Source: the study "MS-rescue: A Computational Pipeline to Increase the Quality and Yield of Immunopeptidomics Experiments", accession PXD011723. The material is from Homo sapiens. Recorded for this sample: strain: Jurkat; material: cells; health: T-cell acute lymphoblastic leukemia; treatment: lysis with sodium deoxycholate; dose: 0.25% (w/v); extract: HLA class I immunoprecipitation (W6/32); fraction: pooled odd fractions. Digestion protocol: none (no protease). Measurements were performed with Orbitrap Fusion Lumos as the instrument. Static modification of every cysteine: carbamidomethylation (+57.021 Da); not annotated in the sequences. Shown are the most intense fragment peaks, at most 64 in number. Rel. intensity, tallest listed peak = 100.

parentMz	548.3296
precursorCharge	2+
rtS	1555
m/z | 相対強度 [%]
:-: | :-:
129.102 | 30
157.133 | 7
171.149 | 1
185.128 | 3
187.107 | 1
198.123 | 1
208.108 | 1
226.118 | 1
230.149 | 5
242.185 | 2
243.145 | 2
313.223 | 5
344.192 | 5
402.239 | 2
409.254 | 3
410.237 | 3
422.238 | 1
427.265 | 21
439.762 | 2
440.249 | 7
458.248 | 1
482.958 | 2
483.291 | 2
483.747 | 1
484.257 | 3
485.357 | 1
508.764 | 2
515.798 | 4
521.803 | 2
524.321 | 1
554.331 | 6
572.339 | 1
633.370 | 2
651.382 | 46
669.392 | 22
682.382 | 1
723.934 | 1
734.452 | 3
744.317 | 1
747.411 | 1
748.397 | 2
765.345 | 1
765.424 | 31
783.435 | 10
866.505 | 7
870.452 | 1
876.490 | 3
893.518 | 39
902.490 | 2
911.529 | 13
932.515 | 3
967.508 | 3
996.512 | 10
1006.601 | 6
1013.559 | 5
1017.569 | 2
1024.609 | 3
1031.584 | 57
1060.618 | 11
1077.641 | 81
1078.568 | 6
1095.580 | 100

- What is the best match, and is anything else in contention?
  ALKNPPINTK
Est. probability: 99%
Not ruled out: none

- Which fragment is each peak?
  572.34: y5, 669.39: y6 +P, 783.44: y7 +N, 911.53: y8 +K, 1024.61: y9 +L, 185.13: b2 +AL, 313.22: b3 +K, 427.27: b4 +N, 524.32: b5 +P, 734.45: b7 +PI, 129.10: y1-H2O, 230.15: y2-H2O, 344.19: y3-H2O, 554.33: y5-H2O, 651.38: y6-H2O, 765.42: y7-H2O, 893.52: y8-H2O, 1006.60: y9-H2O, 409.25: b4-H2O, 410.24: b4-NH3, 932.52: b9-NH3, 157.13: a2, 422.24: NPPI internal

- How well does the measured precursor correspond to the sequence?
  The calculated m/z comes out at 548.3297, for an error of -0.1 ppm.

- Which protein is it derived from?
  Actin-related protein 2/3 complex subunit 5 (ARPC5, O15511), residues 58 to 67.

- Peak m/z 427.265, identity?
  Identity of m/z 427.265: b4 - the first 4 residues (ALKN), charge 1+.